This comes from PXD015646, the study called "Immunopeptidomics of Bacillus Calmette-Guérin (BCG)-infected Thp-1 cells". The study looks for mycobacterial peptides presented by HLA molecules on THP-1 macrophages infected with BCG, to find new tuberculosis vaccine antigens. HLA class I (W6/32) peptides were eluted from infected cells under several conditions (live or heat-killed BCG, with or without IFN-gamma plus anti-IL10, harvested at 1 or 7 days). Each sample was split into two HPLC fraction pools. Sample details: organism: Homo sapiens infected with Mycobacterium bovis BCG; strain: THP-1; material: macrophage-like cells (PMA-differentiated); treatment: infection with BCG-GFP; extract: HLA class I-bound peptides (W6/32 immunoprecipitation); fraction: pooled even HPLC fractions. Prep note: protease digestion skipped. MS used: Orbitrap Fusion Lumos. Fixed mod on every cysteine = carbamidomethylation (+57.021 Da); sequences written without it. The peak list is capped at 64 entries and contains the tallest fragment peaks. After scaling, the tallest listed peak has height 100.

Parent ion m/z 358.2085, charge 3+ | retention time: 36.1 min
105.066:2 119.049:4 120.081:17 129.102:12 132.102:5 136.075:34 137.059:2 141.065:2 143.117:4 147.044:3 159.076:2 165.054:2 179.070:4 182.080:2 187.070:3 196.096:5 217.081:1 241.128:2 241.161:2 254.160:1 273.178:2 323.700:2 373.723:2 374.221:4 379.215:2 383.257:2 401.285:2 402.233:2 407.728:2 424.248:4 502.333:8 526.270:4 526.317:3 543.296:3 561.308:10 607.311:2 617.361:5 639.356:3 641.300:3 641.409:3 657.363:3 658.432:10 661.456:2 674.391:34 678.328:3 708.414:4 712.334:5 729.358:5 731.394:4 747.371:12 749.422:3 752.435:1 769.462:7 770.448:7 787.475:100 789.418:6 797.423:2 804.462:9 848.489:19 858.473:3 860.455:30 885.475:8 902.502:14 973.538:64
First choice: VADERTRIL 0.99
Calculated mass: 1071.6037 Da
Precursor mass error: +0.0 ppm
Intensity explained: 45%
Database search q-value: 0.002
From protein: Phospholipid-transporting ATPase ABCA3 (ABCA3, Q99758)
Observed mass: 1071.604 Da
Annotated peaks:
mz,ion
132.102,y1+
143.117,a2+
159.076,int. AD-CO
187.070,int. AD
401.285,y3+
502.333,y4+
543.296,int. ERTR
641.409,y5-NH3+
658.432,y5+
769.462,y6-H2O+
770.448,y6-NH3+
787.475,y6+
885.475,y7-NH3+
902.502,y7+
973.538,y8+